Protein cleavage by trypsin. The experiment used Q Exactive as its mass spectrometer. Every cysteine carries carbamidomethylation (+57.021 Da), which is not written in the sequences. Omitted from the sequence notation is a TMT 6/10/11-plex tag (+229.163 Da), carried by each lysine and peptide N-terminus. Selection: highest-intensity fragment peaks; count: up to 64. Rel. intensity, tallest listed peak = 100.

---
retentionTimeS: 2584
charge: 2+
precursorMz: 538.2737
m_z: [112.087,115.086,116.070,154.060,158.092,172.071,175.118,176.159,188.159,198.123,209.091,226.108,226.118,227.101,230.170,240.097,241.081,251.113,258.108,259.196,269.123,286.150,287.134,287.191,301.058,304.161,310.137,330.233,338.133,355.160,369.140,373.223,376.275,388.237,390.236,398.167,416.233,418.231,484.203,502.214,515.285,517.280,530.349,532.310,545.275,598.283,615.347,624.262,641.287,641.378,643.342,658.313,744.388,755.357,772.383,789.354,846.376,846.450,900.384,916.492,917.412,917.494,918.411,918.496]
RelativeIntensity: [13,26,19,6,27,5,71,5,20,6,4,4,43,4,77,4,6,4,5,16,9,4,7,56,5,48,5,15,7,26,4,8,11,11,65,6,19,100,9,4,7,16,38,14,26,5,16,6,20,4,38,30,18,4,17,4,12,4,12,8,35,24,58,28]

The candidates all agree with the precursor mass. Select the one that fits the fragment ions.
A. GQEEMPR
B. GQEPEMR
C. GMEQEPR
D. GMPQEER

GMPQEER, option D. b and y ion matches: 3 for A, 3 for B, 5 for C and 9 for D.

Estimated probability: 99%
Fragment assignments:
175.118	y1
304.161	y2
658.313	y5
789.354	y6
287.191	b1
418.231	b2
515.285	b3
643.342	b4
772.383	b5
158.092	y1-NH3
286.150	y2-H2O
287.134	y2-NH3
641.287	y5-NH3
755.357	b5-NH3
259.196	a1
390.236	a2
615.347	a4
744.388	a5
198.123	int(PQ-CO)
226.118	int(PQ)
240.097	int(QE-H2O)
258.108	int(QE)
355.160	int(PQE)
484.203	int(PQEE)
112.087	imm R-NH3
230.170	cleaved tag